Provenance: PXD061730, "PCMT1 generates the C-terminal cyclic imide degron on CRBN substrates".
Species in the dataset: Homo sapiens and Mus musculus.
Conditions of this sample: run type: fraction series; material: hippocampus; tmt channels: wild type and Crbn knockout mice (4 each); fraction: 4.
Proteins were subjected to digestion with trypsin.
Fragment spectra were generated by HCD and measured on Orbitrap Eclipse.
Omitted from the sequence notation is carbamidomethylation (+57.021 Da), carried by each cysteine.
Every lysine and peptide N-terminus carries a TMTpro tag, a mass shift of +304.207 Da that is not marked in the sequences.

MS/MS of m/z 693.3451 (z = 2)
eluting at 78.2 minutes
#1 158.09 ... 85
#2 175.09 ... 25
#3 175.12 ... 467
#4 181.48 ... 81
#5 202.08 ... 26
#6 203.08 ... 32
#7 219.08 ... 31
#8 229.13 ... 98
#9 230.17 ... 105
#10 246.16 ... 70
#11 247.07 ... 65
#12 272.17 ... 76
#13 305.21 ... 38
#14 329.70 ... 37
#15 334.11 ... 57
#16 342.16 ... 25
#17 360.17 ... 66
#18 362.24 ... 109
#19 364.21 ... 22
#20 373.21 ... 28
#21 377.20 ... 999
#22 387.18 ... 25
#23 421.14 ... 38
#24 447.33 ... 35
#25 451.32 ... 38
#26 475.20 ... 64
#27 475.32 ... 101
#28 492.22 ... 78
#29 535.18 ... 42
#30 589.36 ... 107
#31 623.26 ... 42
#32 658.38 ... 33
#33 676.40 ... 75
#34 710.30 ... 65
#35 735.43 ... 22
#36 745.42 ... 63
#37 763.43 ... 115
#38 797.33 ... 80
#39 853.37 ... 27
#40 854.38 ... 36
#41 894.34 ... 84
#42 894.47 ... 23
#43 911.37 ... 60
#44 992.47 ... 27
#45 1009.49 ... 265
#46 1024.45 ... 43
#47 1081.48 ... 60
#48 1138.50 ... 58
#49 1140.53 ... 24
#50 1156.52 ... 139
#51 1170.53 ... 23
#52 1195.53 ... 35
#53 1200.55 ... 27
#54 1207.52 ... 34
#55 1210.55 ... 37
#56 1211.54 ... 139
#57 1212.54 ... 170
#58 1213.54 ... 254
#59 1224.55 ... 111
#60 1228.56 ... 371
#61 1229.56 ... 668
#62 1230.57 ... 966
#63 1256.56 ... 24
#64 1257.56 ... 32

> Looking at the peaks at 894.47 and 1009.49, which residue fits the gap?
The spacing comes out at 115.02. That corresponds to aspartate (D), residue mass 115.03.

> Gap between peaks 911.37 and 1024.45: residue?
The spacing comes out at 113.08. That corresponds to leucine or isoleucine (L/I), residue mass 113.08.

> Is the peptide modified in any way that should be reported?
No, none.

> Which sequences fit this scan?
1) GLNSSMDMAR [99%]

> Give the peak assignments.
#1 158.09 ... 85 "y1-NH3"
#2 175.09 ... 25 "internal MA-CO"
#3 175.12 ... 467 "y1"
#4 181.48 ... 81 "?"
#5 202.08 ... 26 "internal NS"
#6 203.08 ... 32 "internal MA"
#7 219.08 ... 31 "internal SM"
#8 229.13 ... 98 "y2-NH3"
#9 230.17 ... 105 "?"
#10 246.16 ... 70 "y2"
#11 247.07 ... 65 "internal MD"
#12 272.17 ... 76 "?"
#13 305.21 ... 38 "tag ion"
#14 329.70 ... 37 "?"
#15 334.11 ... 57 "internal SMD"
#16 342.16 ... 25 "?"
#17 360.17 ... 66 "y3-NH3"
#18 362.24 ... 109 "b1"
#19 364.21 ... 22 "?"
#20 373.21 ... 28 "?"
#21 377.20 ... 999 "y3"
#22 387.18 ... 25 "?"
#23 421.14 ... 38 "internal SSMD"
#24 447.33 ... 35 "a2"
#25 451.32 ... 38 "?"
#26 475.20 ... 64 "y4-NH3"
#27 475.32 ... 101 "b2"
#28 492.22 ... 78 "y4"
#29 535.18 ... 42 "?"
#30 589.36 ... 107 "b3"
#31 623.26 ... 42 "y5"
#32 658.38 ... 33 "b4-H2O"
#33 676.40 ... 75 "b4"
#34 710.30 ... 65 "y6"
#35 735.43 ... 22 "a5"
#36 745.42 ... 63 "b5-H2O"
#37 763.43 ... 115 "b5"
#38 797.33 ... 80 "y7"
#39 853.37 ... 27 "?"
#40 854.38 ... 36 "?"
#41 894.34 ... 84 "y8-NH3"
#42 894.47 ... 23 "b6"
#43 911.37 ... 60 "y8"
#44 992.47 ... 27 "b7-NH3"
#45 1009.49 ... 265 "b7"
#46 1024.45 ... 43 "y9"
#47 1081.48 ... 60 "?"
#48 1138.50 ... 58 "?"
#49 1140.53 ... 24 "b8"
#50 1156.52 ... 139 "?"
#51 1170.53 ... 23 "?"
#52 1195.53 ... 35 "?"
#53 1200.55 ... 27 "?"
#54 1207.52 ... 34 "?"
#55 1210.55 ... 37 "?"
#56 1211.54 ... 139 "?"
#57 1212.54 ... 170 "?"
#58 1213.54 ... 254 "?"
#59 1224.55 ... 111 "?"
#60 1228.56 ... 371 "?"
#61 1229.56 ... 668 "?"
#62 1230.57 ... 966 "?"
#63 1256.56 ... 24 "?"
#64 1257.56 ... 32 "?"